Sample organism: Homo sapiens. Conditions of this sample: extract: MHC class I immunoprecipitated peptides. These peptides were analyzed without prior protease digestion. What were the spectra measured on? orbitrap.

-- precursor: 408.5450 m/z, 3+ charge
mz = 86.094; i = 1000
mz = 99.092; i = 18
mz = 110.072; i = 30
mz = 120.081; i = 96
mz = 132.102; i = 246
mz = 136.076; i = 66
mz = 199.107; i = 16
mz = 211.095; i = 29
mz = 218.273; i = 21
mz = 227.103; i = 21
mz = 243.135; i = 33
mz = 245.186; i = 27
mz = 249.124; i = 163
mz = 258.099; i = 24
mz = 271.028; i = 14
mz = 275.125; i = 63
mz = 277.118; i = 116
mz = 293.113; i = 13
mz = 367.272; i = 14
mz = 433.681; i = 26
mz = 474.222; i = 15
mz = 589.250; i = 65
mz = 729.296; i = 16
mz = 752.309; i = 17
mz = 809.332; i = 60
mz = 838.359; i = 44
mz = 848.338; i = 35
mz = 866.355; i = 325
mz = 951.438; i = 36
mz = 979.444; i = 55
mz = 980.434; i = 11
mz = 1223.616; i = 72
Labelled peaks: 132.102 -> y1 | 245.186 -> y2 | 275.125 -> b2 | 474.222 -> b4 | 589.250 -> b5 | 752.309 -> b6 | 809.332 -> b7 | 866.355 -> b8 | 433.681 -> b8²⁺ | 979.444 -> b9 | 848.338 -> b8-H2O | 838.359 -> a8 | 951.438 -> a9 | 1223.616 -> parent | 110.072 -> immonium H | 136.076 -> immonium Y
ID: HHAQDYGGLLL (0.99)
Modifications: none
Monoisotopic mass: 1222.6095 Da
Error: +3.0 ppm
Intensity explained: 42%
Bond coverage: 8 of 10
From protein: Coatomer subunit beta' (COPB2, P35606)
Organism: Homo sapiens
Observed mass: 1222.613 Da
Order taken from the database: A3-Q4